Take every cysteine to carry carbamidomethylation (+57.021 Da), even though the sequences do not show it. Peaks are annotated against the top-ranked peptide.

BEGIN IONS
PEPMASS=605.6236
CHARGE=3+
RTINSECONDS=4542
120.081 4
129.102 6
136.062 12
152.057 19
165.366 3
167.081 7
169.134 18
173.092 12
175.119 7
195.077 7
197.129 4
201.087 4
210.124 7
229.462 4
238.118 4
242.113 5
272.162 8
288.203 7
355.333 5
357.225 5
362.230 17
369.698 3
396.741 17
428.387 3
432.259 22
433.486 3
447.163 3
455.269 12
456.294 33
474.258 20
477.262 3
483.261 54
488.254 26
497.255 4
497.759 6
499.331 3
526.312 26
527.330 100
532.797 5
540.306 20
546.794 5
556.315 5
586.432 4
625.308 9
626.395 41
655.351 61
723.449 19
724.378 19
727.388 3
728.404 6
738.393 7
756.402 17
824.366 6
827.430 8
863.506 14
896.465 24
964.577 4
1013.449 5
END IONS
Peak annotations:
- 175.119: y1 +R
- 288.203: y2 +L
- 625.308: y5 +AVS[Phospho]
- 724.378: y6 +V
- 455.269: b4
- 526.312: b5 +A
- 655.351: b6 +E
- 756.402: b7 +T
- 827.430: b8 +A
- 357.225: y3-H3PO4
- 456.294: y4-H3PO4
- 527.330: y5-H3PO4
- 626.395: y6-H3PO4
- 723.449: y7-H3PO4
- 362.230: y7-H3PO4++
- 738.393: b7-H2O
- 369.698: b7-H2O++
- 896.465: b9-H3PO4
- 497.255: b10-H3PO4++
- 546.794: b11-H3PO4++
- 728.404: a7
- 169.134: internal-PV-CO
- 173.092: internal-TA
- 197.129: internal-PV
- 201.087: internal-AE
Putative peptide: RQGLAETAS[Phospho]PVAVS[Phospho]LR
Match probability: 99%
Other possibilities: none found
Formula: C70H125N23O29P2
Monoisotopic mass: 1813.8489 Da
Mass error: +0.1 ppm
Explained intensity: 59%
Cleavages seen: 9 of 15
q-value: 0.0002
Source protein: Pericentriolar material 1 protein (PCM1, Q15154)
Location: 853-868
Species: Homo sapiens
Precursor neutral mass: 1813.849 Da
Stretches of unproven order: R1-L4, S9-P10, A12-S14

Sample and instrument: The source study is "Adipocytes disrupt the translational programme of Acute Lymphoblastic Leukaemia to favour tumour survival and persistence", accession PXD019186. Sample origin: Homo sapiens. Recorded for this sample: strain: Nalm-6; material: leukaemia cells isolated from co-culture; health: acute lymphoblastic leukaemia; medium: RPMI 1640 with 10% FBS; extract: phosphopeptides (TiO2 enrichment). Digest: trypsin. Acquisition instrument: Q Exactive.